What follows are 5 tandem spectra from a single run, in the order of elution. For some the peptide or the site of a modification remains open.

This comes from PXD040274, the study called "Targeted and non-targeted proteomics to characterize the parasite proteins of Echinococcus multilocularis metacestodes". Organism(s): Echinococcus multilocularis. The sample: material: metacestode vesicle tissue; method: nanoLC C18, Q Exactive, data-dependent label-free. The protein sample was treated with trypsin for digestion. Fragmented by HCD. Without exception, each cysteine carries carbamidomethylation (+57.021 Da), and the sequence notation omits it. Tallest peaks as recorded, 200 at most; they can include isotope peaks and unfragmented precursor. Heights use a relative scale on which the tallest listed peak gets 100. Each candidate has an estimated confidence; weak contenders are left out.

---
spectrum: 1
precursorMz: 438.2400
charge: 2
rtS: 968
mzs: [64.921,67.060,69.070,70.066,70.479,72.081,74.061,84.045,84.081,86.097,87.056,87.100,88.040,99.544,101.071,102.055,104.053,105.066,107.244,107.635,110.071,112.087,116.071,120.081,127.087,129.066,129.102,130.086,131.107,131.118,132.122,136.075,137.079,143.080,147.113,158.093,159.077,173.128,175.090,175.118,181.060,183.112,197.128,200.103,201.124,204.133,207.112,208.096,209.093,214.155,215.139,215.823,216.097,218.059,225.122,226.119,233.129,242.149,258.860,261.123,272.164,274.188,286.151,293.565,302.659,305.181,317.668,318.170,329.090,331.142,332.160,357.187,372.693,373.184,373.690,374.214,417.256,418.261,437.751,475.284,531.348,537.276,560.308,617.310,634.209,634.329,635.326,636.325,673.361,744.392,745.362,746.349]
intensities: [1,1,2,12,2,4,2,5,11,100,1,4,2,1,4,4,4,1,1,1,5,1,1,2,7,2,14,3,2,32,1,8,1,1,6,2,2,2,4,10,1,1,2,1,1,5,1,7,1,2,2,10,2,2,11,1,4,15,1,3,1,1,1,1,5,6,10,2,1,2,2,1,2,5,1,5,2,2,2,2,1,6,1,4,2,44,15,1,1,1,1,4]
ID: LQPYAQR (confidence 60%) / another sequence or form (confidence 40%)
Ion assignments: 175.12 y1, 374.21 y3, 537.28 y4, 634.33 y5, 317.67 y5++, 242.15 b2, 158.09 y1-NH3, 286.15 y2-NH3, 357.19 y3-NH3, 745.36 y6-NH3, 373.18 y6-NH3++, 225.12 b2-NH3, 214.16 a2, 200.10 internal AQ, 226.12 internal QP, 233.13 internal PY-CO, 261.12 internal PY, 332.16 internal PYA, 70.07 imm. P, 84.05 imm. Q-NH3, 86.10 imm. L/I, 101.07 imm. Q, 112.09 imm. R-NH3, 136.08 imm. Y, 87.10 imm. L/I isotope, 137.08 imm. Y isotope, 318.17 y5++ isotope, 373.69 y6-NH3++ isotope

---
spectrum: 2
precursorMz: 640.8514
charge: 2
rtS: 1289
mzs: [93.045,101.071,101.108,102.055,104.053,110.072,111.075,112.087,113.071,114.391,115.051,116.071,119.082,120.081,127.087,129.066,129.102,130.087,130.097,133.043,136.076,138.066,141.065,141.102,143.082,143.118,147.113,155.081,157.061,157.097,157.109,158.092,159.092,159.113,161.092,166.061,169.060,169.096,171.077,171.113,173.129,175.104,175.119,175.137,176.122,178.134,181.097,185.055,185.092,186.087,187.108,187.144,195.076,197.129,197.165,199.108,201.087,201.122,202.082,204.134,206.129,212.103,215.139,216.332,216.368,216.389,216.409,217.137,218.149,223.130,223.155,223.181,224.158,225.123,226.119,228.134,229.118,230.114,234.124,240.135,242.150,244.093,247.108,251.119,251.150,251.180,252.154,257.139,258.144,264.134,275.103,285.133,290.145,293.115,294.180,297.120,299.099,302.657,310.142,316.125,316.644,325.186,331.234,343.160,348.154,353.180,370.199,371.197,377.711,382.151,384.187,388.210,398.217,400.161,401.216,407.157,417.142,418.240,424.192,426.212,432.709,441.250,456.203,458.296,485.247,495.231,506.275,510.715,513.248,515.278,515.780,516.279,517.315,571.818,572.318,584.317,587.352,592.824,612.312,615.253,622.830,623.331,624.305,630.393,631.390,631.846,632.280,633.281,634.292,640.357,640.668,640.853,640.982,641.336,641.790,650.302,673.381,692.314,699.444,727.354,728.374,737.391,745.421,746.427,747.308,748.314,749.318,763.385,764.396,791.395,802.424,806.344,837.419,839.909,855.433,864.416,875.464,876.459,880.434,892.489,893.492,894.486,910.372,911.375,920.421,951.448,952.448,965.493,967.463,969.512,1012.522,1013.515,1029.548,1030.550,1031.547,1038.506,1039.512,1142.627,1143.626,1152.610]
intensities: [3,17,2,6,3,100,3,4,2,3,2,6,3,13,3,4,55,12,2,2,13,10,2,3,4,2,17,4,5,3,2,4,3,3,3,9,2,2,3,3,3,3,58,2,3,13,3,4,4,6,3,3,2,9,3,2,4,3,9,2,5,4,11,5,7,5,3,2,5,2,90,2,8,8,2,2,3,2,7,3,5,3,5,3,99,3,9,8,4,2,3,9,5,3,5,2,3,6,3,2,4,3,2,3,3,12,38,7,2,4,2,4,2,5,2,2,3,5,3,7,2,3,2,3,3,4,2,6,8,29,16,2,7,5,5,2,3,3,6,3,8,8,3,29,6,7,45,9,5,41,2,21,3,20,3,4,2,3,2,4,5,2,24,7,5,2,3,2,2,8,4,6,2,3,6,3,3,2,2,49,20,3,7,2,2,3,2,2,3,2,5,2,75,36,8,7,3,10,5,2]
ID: unknown

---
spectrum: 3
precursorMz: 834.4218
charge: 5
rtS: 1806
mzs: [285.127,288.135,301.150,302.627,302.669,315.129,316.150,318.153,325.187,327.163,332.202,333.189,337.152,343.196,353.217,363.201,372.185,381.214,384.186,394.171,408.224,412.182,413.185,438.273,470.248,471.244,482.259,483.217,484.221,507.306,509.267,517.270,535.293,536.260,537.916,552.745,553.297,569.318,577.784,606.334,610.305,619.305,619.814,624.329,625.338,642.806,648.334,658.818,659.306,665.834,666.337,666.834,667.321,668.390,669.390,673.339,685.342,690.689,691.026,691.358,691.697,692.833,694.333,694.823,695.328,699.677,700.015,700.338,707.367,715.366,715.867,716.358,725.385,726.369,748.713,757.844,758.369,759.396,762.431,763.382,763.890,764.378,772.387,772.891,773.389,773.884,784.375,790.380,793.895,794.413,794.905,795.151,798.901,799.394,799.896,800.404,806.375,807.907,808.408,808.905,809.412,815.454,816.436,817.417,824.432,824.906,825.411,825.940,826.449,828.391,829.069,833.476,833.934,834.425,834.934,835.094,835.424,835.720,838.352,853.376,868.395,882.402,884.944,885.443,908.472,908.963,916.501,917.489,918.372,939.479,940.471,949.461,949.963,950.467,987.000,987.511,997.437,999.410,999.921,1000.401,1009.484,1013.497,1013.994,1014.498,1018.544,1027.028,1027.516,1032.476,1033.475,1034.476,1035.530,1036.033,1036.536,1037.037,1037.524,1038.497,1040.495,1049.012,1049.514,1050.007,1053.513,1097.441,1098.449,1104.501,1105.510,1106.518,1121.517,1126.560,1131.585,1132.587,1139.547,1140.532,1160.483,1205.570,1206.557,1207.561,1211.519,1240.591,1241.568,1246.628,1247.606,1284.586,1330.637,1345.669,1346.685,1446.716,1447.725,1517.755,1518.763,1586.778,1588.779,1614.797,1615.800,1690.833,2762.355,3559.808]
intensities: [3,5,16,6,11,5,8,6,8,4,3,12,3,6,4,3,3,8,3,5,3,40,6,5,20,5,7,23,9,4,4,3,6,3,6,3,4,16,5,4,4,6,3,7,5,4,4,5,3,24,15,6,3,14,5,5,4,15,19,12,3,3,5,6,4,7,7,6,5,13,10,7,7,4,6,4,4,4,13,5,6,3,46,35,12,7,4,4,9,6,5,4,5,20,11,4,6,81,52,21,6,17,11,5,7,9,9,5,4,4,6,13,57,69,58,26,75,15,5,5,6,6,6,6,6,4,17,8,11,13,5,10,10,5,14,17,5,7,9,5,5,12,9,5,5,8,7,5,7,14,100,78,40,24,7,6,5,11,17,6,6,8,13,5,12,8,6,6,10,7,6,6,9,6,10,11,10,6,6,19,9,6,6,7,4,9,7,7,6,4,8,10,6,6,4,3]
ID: no confident match

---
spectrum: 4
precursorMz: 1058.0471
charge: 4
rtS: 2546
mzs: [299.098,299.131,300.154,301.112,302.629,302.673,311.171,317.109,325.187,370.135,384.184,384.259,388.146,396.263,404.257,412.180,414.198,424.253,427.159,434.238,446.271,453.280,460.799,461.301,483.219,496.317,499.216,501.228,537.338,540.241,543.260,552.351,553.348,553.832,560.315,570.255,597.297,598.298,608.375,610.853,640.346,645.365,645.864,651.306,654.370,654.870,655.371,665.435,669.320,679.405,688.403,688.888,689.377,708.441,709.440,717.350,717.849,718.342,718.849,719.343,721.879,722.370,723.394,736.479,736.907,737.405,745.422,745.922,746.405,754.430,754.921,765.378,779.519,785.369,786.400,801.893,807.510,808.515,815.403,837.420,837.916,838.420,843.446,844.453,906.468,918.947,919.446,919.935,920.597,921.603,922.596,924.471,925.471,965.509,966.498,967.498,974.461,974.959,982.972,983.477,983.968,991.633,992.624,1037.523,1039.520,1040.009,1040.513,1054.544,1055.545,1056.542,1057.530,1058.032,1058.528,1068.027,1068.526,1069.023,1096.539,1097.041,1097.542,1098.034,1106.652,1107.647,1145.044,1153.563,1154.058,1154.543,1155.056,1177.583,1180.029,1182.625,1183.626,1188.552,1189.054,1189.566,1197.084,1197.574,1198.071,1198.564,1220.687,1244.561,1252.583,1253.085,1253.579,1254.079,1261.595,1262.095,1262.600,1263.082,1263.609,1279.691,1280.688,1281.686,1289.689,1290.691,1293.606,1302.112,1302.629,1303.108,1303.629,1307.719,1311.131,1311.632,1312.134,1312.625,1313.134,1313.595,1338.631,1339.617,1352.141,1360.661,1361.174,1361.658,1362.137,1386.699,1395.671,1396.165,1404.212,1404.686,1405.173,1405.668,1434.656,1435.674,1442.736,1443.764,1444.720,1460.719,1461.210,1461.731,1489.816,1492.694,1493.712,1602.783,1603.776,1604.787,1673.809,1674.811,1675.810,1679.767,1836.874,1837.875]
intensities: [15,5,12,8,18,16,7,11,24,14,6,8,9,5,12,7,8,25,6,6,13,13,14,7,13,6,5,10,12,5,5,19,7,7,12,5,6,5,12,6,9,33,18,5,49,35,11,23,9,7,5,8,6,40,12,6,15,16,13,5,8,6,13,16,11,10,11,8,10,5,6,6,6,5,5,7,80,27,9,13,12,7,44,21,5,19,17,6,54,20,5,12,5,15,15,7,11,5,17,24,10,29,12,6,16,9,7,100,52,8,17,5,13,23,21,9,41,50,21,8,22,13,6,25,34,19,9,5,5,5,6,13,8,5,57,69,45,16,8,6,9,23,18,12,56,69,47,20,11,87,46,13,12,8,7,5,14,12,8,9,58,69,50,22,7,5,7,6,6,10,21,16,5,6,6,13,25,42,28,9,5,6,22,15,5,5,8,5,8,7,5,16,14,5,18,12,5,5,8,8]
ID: no reliable match

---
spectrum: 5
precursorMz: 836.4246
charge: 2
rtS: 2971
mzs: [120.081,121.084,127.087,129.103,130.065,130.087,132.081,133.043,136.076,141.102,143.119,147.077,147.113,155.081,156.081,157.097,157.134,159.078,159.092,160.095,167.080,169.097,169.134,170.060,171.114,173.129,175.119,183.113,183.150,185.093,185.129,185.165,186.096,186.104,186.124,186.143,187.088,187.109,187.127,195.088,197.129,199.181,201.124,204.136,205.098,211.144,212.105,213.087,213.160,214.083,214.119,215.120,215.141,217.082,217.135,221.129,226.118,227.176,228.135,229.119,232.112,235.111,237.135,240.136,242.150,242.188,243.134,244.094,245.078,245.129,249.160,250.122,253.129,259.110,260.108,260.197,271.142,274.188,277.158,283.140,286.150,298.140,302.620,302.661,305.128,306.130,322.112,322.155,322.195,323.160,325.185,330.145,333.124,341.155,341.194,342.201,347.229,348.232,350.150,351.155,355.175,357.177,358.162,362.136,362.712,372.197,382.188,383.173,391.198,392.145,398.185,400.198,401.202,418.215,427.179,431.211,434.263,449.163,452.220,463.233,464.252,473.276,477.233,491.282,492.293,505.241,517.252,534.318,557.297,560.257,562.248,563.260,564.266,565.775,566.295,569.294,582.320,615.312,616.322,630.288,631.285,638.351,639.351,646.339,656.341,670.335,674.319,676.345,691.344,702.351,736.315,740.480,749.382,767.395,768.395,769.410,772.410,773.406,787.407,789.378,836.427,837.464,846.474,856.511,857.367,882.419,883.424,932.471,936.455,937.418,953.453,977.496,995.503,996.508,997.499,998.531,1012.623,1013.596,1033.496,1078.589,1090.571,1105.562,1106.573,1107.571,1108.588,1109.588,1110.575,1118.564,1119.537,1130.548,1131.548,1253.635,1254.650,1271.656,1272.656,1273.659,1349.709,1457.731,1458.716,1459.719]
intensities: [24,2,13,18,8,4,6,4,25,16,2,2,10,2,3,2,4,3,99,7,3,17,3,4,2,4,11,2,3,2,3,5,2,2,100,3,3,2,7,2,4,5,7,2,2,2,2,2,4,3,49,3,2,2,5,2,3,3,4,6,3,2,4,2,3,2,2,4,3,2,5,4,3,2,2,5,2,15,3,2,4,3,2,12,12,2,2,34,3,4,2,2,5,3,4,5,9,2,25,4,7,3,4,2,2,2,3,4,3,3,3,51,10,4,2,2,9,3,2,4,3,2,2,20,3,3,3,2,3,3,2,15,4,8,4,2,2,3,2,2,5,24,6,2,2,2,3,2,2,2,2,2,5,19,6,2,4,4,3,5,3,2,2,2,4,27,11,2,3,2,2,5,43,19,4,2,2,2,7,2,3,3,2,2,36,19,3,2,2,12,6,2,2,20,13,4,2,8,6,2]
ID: unknown